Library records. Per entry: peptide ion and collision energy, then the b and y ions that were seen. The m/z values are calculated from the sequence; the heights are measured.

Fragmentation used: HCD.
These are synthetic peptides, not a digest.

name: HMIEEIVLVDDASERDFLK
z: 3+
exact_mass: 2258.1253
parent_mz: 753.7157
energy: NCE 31
peaks:
  147.1128: 35  # y1
  260.1969: 10  # y2
  269.1067: 100  # b2
  339.7003: 2  # y5++
  377.1836: 8  # b6++
  382.1907: 21  # b3
  407.2653: 17  # y3
  426.7178: 16  # b7++
  483.2562: 29  # y8++
  483.2599: 29  # b8++
  511.2333: 11  # b4
  522.2922: 2  # y4
  532.7941: 2  # b9++
  540.7697: 17  # y9++
  598.2831: 7  # y10++
  640.2759: 39  # b5
  647.8173: 15  # y11++
  647.8210: 15  # b11++
  678.3933: 5  # y5
  704.3594: 13  # y12++
  753.3600: 71  # b6
  753.8936: 27  # y13++
  807.4359: 4  # y6
  810.4356: 15  # y14++
  852.4284: 72  # b7
  874.9569: 11  # y15++
  894.4680: 19  # y7
  926.9409: 17  # b16++
  939.4782: 24  # y16++
  965.5051: 51  # y8
  965.5125: 51  # b8
  996.0202: 53  # y17++
  1000.4751: 12  # b17++
  1057.0172: 7  # b18++
  1061.5404: 22  # y18++
  1064.5809: 5  # b9
  1080.5320: 22  # y9
  1195.5590: 55  # y10
  1294.6273: 34  # y11
  1294.6348: 34  # b11
  1407.7114: 19  # y12
  1506.7799: 7  # y13

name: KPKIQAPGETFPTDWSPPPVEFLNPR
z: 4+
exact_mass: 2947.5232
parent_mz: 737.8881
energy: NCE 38
peaks:
  175.1190: 17  # y1
  226.1550: 14  # b2
  272.1717: 19  # y2
  386.2146: 14  # y3
  486.2691: 21  # y8++
  499.2987: 17  # y4
  525.8007: 10  # b10++
  534.7955: 100  # y9++
  583.3218: 45  # y10++
  595.3926: 5  # b5
  599.3350: 12  # b11++
  646.3671: 35  # y5
  666.4297: 18  # b6
  698.3852: 3  # b13++
  755.8986: 11  # b14++
  775.4097: 39  # y6
  874.4781: 20  # y7
  892.4543: 4  # b16++
  925.4778: 3  # b25+++
  949.5466: 7  # b9
  971.5309: 76  # y8
  1050.5942: 9  # b10
  1068.5836: 52  # y9
  1165.6365: 32  # y10
  1197.6626: 23  # b11
  1252.6685: 10  # y11

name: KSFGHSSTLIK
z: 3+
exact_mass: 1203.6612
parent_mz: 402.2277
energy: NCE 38
peaks:
  147.1128: 100  # y1
  187.1441: 12  # y3++
  260.1969: 39  # y2
  279.1452: 9  # b5++
  322.6612: 8  # b6++
  366.1772: 2  # b7++
  373.2809: 7  # y3
  393.2294: 6  # y7++
  416.7010: 3  # b8++
  420.2242: 7  # b4
  421.7402: 5  # y8++
  474.3286: 5  # y4
  557.2831: 12  # b5
  561.3607: 10  # y5
  644.3151: 5  # b6
  648.3926: 22  # y6
  731.3471: 6  # b7
  785.4516: 3  # y7
  832.3948: 7  # b8
  842.4730: 6  # y8